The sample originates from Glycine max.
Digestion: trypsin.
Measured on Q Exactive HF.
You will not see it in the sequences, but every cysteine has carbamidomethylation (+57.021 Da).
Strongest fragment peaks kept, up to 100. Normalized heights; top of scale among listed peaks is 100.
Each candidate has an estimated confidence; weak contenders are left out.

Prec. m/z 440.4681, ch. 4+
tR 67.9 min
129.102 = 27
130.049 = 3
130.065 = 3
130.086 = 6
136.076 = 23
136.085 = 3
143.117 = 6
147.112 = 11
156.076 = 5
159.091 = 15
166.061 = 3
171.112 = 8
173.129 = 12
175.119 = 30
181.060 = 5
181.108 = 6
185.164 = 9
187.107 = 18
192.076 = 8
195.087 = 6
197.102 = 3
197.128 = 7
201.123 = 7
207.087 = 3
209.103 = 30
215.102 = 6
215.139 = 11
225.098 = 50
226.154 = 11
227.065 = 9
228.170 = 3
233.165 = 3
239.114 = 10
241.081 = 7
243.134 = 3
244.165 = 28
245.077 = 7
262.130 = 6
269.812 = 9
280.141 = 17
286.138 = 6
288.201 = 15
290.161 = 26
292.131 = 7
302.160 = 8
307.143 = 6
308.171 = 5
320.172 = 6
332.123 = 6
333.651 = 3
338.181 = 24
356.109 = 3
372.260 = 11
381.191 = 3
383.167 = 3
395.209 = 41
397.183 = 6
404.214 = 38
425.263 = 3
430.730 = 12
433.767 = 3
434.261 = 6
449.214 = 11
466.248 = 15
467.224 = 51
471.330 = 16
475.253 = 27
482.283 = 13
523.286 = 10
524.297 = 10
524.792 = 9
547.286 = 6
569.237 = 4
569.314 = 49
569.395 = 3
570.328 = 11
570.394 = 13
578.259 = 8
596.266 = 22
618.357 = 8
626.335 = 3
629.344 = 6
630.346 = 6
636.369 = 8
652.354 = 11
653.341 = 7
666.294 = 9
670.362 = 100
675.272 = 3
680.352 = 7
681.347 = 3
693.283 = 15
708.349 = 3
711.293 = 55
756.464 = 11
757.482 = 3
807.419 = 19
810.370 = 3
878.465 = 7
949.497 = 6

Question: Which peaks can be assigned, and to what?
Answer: 143.117 (internal-VA-CO) | 171.112 (internal-VA) | 173.129 (internal-SL-CO) | 175.119 (y1) | 181.108 (internal-AH-CO) | 187.107 (internal-DV-CO) | 195.087 (internal-GH) | 197.102 (a2) | 201.123 (internal-SL) | 207.087 (b2-H2O) | 209.103 (internal-AH) | 215.102 (internal-DV) | 215.139 (internal-LE-CO) | 225.098 (b2) | 227.065 (internal-ED-H2O) | 239.114 (internal-HT) | 243.134 (internal-LE) | 245.077 (internal-ED) | 269.812 (y7^3) | 280.141 (internal-AAH) | 286.138 (internal-DVA) | 288.201 (y2) | 308.171 (internal-GHL) | 320.172 (b3-H2O) | 338.181 (b3) | 383.167 (internal-HTSG) | 395.209 (y7-H2O^2) | 397.183 (internal-AHTS) | 404.214 (y7^2) | 425.263 (y3) | 430.730 (y8-H2O^2) | 449.214 (b4-H2O) | 466.248 (y9-H2O^2) | 467.224 (b4) | 475.253 (y9^2) | 482.283 (y4) | 569.314 (y5) | 578.259 (b5-H2O) | 596.266 (b5) | 652.354 (y6-H2O) | 653.341 (y6-NH3) | 670.362 (y6) | 693.283 (b6-H2O) | 711.293 (b6) | 807.419 (y7) | 878.465 (y8) | 949.497 (y9)

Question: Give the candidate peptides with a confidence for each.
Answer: HSLEEDVAAHTSGHLR
ID confidence: 99%
Runners-up: none found

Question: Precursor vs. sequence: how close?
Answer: theoretical_mz=440.4684; error=-0.7 ppm.

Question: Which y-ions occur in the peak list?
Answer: y1, y2, y3, y4, y5, y6, y7, y8 and y9.

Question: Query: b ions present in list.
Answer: b2, b3, b4, b5 and b6.

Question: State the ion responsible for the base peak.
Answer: m/z: 670.362 | Ion: y6 | Description: the last 6 residues (TSGHLR), charge 1+